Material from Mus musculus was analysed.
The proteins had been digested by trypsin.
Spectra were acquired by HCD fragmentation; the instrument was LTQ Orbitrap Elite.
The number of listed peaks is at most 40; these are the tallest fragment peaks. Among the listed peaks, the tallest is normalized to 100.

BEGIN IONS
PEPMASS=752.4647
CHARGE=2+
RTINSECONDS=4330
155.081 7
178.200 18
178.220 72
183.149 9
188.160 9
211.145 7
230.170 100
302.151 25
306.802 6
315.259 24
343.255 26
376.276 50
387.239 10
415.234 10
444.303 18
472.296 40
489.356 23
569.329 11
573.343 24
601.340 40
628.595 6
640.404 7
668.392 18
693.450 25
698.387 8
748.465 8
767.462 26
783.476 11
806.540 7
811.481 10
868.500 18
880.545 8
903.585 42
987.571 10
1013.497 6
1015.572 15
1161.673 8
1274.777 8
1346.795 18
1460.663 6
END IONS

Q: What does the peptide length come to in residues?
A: 9 amino acid residues.

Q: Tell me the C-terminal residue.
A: Lysine, written K.

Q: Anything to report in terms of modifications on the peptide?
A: Yes, it bears a TMT 6/10/11-plex tag on the N-terminus and a TMT 6/10/11-plex tag on K9.

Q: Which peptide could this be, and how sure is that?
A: [+229.1629]-LEEPLGFIK[+229.1629] - high

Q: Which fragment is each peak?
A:
376.276 y_1
489.356 y_2
693.450 y_4
806.540 y_5
903.585 y_6
1161.673 y_8
343.255 b_1
472.296 b_2
601.340 b_3
698.387 b_4
811.481 b_5
868.500 b_6
1015.572 b_7
315.259 a_1
444.303 a_2
573.343 a_3
987.571 a_7
183.149 int. PL-CO
211.145 int. PL
415.234 int. PLGF
230.170 whole tag